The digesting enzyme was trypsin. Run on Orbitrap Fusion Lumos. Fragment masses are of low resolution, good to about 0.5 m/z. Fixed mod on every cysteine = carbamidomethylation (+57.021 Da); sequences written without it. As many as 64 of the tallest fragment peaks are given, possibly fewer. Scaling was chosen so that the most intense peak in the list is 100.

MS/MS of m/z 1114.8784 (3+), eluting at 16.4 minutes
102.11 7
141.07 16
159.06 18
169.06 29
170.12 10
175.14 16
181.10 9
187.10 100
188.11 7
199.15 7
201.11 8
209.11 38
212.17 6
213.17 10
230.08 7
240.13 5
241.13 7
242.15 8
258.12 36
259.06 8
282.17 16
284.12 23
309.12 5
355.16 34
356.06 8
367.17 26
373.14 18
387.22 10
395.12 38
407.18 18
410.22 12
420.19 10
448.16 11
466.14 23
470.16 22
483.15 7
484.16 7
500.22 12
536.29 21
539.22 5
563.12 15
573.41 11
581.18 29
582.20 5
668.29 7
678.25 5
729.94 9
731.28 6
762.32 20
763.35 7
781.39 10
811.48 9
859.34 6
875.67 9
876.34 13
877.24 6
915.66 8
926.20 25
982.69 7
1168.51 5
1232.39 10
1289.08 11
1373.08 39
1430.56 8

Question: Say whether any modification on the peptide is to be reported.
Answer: No modifications to list.

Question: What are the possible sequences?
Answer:
- EPGEADPAIQEELITQYLAELRNPEEMTR [98%]

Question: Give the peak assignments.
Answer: {"y1": 175.14, "y3": 407.18, "y4": 536.29, "y6": 762.32, "y7": 876.34, "y9 2+": 573.41, "y12 2+": 729.94, "y13 2+": 811.48, "y14 2+": 875.67, "y15 2+": 926.20, "y16 2+": 982.69, "y20 2+": 1232.39, "y21 2+": 1289.08, "y23 2+": 1373.08, "y23 3+": 915.66, "y24 2+": 1430.56, "b3": 284.12, "b5": 484.16, "y2-H2O": 258.12, "y7-NH3": 859.34, "b2-H2O": 209.11, "b4-H2O": 395.12, "b5-H2O": 466.14, "b6-H2O": 581.18, "b7-H2O": 678.25, "a1": 102.11, "a2": 199.15, "a7": 668.29, "b6-H2O iso1": 582.20, "y6 iso1": 763.35, "y7 iso1": 877.24}

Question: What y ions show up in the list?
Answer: y1, y3, y4, y6, y7, y9, y12, y13, y14, y15, y16, y20, y21, y23 and y24.

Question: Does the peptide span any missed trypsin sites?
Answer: The chain stayed uncut after R22, which makes 1.